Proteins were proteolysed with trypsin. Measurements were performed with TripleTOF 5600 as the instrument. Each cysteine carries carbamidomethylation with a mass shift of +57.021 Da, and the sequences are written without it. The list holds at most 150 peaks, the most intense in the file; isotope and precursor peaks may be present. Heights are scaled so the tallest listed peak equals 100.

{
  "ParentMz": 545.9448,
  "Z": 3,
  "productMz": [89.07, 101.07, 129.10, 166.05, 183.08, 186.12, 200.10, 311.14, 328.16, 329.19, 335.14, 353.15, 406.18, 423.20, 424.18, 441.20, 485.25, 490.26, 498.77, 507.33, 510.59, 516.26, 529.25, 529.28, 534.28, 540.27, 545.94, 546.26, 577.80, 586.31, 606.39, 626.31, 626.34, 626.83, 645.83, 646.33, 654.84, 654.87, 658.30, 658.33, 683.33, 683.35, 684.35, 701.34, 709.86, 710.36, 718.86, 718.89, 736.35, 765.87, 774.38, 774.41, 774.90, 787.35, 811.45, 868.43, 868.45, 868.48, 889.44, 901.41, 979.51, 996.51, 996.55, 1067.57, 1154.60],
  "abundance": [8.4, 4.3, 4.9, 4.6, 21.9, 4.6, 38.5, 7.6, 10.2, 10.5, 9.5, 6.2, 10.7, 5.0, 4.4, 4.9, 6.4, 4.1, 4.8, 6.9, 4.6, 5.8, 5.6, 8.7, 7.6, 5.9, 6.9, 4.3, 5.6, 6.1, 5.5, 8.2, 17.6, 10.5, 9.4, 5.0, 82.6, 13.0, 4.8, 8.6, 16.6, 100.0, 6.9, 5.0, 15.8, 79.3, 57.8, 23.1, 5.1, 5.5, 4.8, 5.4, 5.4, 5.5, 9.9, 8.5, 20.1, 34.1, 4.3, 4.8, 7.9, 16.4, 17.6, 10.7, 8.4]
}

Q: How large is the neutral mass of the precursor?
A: The value is 1634.813 Da, the product of (m/z − 1.00728) and 3.

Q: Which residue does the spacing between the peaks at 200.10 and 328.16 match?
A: The spacing of 128.06 matches glutamine (Q), whose residue mass is 128.06.

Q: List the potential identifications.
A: AQQGPSAQGKPTYFR (almost certain, 99%)

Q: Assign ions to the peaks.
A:
Imm-Q	101.07
b2-17	183.08
int(GK)	186.12
b2	200.10
b3-17	311.14
b3	328.16
y3	485.25
y8-17^2	490.26
y8^2	498.77
y9^2	534.28
parent-17^3	540.27
parent^3	545.94
y10^2	577.80
y11^2	626.34
y12-18^2	645.83
y12^2	654.84
y5	683.35
y13-18^2	709.86
y13-17^2	710.36
y13^2	718.86
y14-17^2	774.38
y6	811.45
y7	868.48
y8-17	979.51
y8	996.51
y9	1067.57
y10	1154.60

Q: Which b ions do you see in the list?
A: b2 and b3.